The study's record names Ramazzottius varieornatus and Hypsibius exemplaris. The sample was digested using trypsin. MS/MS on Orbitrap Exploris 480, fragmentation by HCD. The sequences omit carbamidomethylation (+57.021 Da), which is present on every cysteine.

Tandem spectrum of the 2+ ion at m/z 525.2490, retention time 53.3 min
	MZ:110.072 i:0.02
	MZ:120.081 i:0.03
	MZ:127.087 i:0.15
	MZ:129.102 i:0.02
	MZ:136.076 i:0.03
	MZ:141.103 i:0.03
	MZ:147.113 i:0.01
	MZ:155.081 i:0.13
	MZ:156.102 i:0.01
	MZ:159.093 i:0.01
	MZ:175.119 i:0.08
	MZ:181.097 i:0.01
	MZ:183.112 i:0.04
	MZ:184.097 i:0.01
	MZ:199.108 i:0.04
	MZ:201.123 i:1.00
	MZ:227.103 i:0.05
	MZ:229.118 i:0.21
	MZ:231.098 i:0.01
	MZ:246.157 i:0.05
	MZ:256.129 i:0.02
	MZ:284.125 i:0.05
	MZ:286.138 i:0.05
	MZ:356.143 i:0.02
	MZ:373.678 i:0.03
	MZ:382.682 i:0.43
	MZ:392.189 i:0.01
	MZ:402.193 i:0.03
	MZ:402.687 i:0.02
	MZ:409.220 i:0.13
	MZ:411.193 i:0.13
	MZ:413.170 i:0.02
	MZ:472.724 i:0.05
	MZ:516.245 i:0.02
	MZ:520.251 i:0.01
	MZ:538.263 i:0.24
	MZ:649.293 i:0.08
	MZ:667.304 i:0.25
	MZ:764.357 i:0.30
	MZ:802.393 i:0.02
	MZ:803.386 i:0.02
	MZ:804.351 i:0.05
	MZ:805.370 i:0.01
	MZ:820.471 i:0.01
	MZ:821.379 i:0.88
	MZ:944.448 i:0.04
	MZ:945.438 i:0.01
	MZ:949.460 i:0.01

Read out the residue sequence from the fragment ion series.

The precursor, m/z 525.2490 with charge state 2+, has neutral mass 1048.483 Da.

y ladder (C-terminus first), start = water + proton (19.018):
y1 175.119: +156.101 = R
y2 246.157: +71.038 = A
y3 409.220: +163.063 = Y
y4 538.263: +129.043 = E
y5 667.304: +129.041 = E
y6 764.357: +97.053 = P
y7 821.379: +57.022 = G
From the last y ion up to MH+: 228.11 = a gap consistent with D + L/I, or E + V, or M + P

The b ions, taken from the N-terminus, build up from a proton (1.007):
b2 229.118: +228.111 = a gap consistent with D + L/I, or E + V, or M + P
b3 286.138: +57.020 = G

These steps get as far as {228.111}GPEEYAR, leaving the gaps open.

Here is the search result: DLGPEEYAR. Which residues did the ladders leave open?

228.111: DL, 228.111 by calculation
Whole peptide: calculated 1048.483 Da, measured 1048.483.

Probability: 0.99
Annotation:
a2: 201.123
y7: 821.379
y6 2+: 382.682
y6: 764.357
y5: 667.304
y4: 538.263
b2: 229.118
int GP-CO: 127.087
int GP: 155.081
y3: 409.220
y7 2+: 411.193
y5-H2O: 649.293
y1: 175.119
y2: 246.157
int PE: 227.103
b3: 286.138
int GPE: 284.125
int PE-CO: 199.108
imm. Y: 136.076
y6-H2O 2+: 373.678
precursor-H2O 2+: 516.245
int PEE: 356.143
int GPEE: 413.170
y4-H2O: 520.251
y3-NH3: 392.189